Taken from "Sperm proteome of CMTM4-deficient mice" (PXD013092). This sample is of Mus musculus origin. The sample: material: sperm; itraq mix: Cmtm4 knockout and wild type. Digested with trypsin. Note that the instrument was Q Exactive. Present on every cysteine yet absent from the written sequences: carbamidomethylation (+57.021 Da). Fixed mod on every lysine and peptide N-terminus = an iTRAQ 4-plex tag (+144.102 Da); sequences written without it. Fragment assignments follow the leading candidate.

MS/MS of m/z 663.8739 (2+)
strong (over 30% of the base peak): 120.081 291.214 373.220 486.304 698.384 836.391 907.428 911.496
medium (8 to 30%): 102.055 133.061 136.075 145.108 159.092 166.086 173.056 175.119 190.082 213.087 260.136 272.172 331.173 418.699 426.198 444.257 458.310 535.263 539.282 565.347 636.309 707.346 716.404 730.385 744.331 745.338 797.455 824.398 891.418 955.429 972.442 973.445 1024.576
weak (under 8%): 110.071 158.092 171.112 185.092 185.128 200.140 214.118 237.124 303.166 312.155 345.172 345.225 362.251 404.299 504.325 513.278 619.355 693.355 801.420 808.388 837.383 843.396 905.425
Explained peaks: y1 = 133.061; whole tag = 145.108; y2-NH3 = 173.056; y2 = 190.082; b1 = 260.136; y3 = 303.166; int PDV = 312.155; a2 = 345.225; b2 = 373.220; int PDVN = 426.198; a3 = 458.310; b3 = 486.304; int PDVNI = 539.282; b4-H2O = 565.347; b5 = 698.384; b6 = 797.455; b7 = 911.496; b8 = 1024.576
What it could be:
- DLLPDVNIIGN: near certain, 99%
Monoisotopic mass: 1325.7313 Da
Error: +1.5 ppm
Bond coverage: 9 of 10
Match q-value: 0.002
From protein: Disintegrin and metalloproteinase domain-containing protein 7 (Adam7, O35227)
Species: Mus musculus
Observed mass: 1325.733 Da
Termini: one end was not made by the enzyme